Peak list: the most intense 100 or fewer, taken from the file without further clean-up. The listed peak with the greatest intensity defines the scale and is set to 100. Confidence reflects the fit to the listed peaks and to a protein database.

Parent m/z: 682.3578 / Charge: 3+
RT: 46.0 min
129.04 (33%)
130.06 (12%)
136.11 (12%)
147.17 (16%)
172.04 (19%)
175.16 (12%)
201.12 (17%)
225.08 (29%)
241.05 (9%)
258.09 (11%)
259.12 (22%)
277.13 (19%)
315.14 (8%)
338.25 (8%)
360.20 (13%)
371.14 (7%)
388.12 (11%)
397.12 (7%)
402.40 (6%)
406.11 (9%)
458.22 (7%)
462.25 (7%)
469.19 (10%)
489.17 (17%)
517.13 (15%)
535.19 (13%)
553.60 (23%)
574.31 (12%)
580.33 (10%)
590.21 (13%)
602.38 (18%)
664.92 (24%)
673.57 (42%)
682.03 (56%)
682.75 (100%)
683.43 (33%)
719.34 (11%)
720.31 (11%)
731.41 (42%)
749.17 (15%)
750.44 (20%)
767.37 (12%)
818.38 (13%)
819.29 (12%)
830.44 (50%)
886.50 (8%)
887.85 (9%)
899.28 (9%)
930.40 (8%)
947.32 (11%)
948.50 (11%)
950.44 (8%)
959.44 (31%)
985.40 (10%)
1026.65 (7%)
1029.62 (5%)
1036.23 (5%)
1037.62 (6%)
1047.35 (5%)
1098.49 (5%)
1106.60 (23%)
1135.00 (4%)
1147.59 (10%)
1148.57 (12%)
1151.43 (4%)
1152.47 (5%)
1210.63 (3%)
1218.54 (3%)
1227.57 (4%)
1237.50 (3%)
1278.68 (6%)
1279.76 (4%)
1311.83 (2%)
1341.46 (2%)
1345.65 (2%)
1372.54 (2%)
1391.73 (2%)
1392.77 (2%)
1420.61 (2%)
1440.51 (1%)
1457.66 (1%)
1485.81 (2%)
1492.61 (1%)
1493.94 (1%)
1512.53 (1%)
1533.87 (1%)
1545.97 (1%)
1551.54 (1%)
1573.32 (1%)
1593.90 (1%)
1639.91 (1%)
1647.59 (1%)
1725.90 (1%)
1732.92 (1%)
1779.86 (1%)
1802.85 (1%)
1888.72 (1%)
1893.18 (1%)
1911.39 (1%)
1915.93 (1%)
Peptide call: SHLNTTLMSLEVEKDSLK
Confidence in the match: 0.99
Other candidates: none close
Theoretical neutral mass: 2044.0511 Da
Cleavages seen: 14 of 17
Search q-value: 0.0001
Neutral mass: 2044.052 Da
Fragment annotation:
| m/z | ion |
|---|---|
| 129.04 | y1-18 |
| 225.08 | b2 |
| 750.44 | b7-17 |
| 277.13 | b5^2 |
| 147.17 | y1 |
| 360.20 | y6^2 |
| 818.38 | y7 |
| 590.21 | y5 |
| 535.19 | b5-18 |
| 767.37 | b7 |
| 574.31 | y10^2 |
| 719.34 | y6 |
| 947.32 | y8 |
| 985.40 | b9 |
| 1147.59 | y10 |
| 338.25 | b3 |
| 950.44 | b17^2 |
| 930.40 | y8-17 |
| 462.25 | y4 |
| 1278.68 | y11 |
| 1098.49 | b10 |
| 1279.76 | y11+i |
| 1227.57 | b11 |
| 1210.63 | b11-17 |
| 1391.73 | y12 |
| 1392.77 | y12+i |
| 1593.90 | y14 |

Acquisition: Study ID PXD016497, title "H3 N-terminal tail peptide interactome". The sample comes from Xenopus laevis. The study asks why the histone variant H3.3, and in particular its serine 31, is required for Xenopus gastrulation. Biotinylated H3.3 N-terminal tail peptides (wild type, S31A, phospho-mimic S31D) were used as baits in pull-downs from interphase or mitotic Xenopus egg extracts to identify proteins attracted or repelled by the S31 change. Protein digestion was performed with trypsin. Instrument: Orbitrap Fusion; fragmentation: HCD. MS2 resolution: low (0.5 m/z tolerance).